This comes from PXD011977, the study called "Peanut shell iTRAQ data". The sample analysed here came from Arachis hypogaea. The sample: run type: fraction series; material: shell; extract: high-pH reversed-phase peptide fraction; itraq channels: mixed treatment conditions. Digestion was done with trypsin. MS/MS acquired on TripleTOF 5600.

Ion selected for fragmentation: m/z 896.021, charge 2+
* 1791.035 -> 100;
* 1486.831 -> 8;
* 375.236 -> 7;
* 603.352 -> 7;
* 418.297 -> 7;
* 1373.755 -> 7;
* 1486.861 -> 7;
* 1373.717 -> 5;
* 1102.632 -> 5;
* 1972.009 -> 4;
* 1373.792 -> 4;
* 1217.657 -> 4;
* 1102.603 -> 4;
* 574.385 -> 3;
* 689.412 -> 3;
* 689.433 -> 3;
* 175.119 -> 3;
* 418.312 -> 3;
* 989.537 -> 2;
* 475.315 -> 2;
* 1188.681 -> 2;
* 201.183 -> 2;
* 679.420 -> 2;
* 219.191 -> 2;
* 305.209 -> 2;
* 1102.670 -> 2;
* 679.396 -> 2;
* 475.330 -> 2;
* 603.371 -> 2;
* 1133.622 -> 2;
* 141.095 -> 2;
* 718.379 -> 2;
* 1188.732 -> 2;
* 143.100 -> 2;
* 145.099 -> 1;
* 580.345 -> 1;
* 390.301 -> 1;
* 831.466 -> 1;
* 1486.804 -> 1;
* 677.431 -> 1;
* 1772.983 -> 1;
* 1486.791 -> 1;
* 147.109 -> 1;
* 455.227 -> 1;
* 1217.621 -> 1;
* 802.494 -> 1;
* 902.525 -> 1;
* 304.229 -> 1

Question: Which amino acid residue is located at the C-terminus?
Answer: Residue: arginine (R).

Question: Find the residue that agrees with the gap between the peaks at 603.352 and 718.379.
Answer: The gap comes to 115.027. The residue that fits is aspartate (D), residue mass 115.027.

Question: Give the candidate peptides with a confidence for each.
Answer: (itraq8)-LGVDLSAIDLDSIR
Chance of being right: 0.99

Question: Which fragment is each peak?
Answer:
175.119,y1
375.236,y3
390.301,a1
418.297,b1
475.315,b2
574.385,b3
603.352,y5
689.412,b4
718.379,y6
802.494,b5
831.466,y7
989.537,y9
1102.603,y10
1188.681,b9
1217.621,y11
1373.717,y13

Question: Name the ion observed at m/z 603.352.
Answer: That peak, m/z 603.352, is y5: the last 5 residues (LDSIR), charge 1+.